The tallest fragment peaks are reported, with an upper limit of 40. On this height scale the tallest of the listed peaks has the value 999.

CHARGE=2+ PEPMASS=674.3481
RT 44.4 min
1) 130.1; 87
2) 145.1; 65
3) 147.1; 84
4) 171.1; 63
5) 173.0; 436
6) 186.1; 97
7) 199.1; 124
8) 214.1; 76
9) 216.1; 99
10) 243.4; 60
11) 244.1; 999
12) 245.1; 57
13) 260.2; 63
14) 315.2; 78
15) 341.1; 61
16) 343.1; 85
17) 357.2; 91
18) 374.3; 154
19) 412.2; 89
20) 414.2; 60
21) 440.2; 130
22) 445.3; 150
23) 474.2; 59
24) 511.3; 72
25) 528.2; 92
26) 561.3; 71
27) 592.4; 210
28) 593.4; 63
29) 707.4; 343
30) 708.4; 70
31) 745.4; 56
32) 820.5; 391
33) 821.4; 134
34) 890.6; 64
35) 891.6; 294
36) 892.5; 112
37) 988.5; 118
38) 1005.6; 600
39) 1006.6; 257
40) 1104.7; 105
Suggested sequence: DGAVNALDFANLK (99%)
Bond coverage: 11 of 12
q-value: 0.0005
From protein: Glucanase (Ccel_1249, B8I0N0)
Neutral mass: 1346.682 Da
Order not fixed by the main ion series: D1-G2
Peak assignments:
1) 130.1; 87 "y1-NH3"
2) 145.1; 65 "a2"
3) 147.1; 84 "y1"
4) 171.1; 63 "unknown"
5) 173.0; 436 "b2"
6) 186.1; 97 "unknown"
7) 199.1; 124 "unknown"
8) 214.1; 76 "unknown"
9) 216.1; 99 "a3"
10) 243.4; 60 "unknown"
11) 244.1; 999 "b3"
12) 245.1; 57 "unknown"
13) 260.2; 63 "y2"
14) 315.2; 78 "a4"
15) 341.1; 61 "unknown"
16) 343.1; 85 "b4"
17) 357.2; 91 "y3-NH3"
18) 374.3; 154 "y3"
19) 412.2; 89 "unknown"
20) 414.2; 60 "unknown"
21) 440.2; 130 "b5-NH3"
22) 445.3; 150 "y4"
23) 474.2; 59 "unknown"
24) 511.3; 72 "b6-NH3"
25) 528.2; 92 "b6"
26) 561.3; 71 "unknown"
27) 592.4; 210 "y5"
28) 593.4; 63 "y5 iso1"
29) 707.4; 343 "y6"
30) 708.4; 70 "y6 iso1"
31) 745.4; 56 "unknown"
32) 820.5; 391 "y7"
33) 821.4; 134 "y7 iso1"
34) 890.6; 64 "unknown"
35) 891.6; 294 "y8"
36) 892.5; 112 "y8 iso1"
37) 988.5; 118 "y9-NH3"
38) 1005.6; 600 "y9"
39) 1006.6; 257 "y9 iso1"
40) 1104.7; 105 "y10"

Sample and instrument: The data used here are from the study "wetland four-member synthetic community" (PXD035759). Sample conditions: organism: Ruminiclostridium cellulolyticum + Desulfovibrio vulgaris + Methanospirillum hungatei + Methanosaeta concilii; strain: H10 + Hildenborough + JF-1 + GP6; material: cells (quad-culture cell pellet); medium: modified VM medium with 10 g/L cellulose. The digesting enzyme was trypsin. Fragmentation was carried out by HCD, with LTQ Orbitrap Elite as the instrument. Fragment tolerance: 0.5 m/z.